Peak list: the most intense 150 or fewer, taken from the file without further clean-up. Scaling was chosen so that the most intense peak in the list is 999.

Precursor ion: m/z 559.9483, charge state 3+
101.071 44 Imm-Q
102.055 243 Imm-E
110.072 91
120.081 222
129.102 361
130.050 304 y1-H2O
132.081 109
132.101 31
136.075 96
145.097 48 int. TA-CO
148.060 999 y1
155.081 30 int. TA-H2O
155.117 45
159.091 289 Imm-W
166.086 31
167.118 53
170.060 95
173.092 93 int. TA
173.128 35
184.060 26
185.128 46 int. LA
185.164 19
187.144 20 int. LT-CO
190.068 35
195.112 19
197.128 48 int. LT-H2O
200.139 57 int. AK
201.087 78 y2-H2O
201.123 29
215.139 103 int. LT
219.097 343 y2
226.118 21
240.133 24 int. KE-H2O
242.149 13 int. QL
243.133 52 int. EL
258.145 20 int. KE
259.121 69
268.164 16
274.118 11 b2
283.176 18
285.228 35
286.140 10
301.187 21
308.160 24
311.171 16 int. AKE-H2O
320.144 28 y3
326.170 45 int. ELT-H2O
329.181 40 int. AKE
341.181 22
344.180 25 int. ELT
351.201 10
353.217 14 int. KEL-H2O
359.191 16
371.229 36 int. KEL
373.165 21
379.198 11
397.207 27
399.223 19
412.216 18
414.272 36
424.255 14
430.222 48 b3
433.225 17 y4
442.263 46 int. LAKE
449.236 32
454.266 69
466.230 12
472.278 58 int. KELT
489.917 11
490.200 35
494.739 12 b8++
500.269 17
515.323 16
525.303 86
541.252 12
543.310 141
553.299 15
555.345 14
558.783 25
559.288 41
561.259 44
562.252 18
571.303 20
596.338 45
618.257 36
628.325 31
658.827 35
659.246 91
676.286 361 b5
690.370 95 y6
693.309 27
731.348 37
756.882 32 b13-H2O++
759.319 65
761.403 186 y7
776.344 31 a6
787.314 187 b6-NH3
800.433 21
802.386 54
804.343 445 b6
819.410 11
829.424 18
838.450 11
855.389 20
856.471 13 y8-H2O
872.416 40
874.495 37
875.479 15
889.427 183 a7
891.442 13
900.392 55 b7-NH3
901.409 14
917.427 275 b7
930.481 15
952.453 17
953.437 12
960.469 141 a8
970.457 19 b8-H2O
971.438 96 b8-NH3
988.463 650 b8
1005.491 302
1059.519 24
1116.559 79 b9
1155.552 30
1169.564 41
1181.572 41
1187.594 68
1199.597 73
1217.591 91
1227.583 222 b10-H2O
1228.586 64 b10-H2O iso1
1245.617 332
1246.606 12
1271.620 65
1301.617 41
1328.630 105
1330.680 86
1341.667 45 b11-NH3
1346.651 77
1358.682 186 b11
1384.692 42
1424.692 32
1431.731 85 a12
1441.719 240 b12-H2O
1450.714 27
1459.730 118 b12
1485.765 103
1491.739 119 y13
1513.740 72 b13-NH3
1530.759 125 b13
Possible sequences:
  WSRMDQLAKELTAE	99%
Mods: none; Molecular formula: C72H116N20O24S; Bond coverage: 12 of 13; From protein: Chromogranin-A (Chga, P26339); Residues: 358-371; Organism: Mus musculus; Neutral mass: 1676.823 Da; Residues the ladder does not order: M4-D5

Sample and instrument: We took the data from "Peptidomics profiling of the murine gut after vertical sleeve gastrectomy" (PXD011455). The specimen is from Mus musculus. Conditions of this sample: extract: 80% acetonitrile supernatant, HLB solid phase extraction, reduced and alkylated peptides. The peptides were not produced by a protease digestion step. Instrument used: Q Exactive.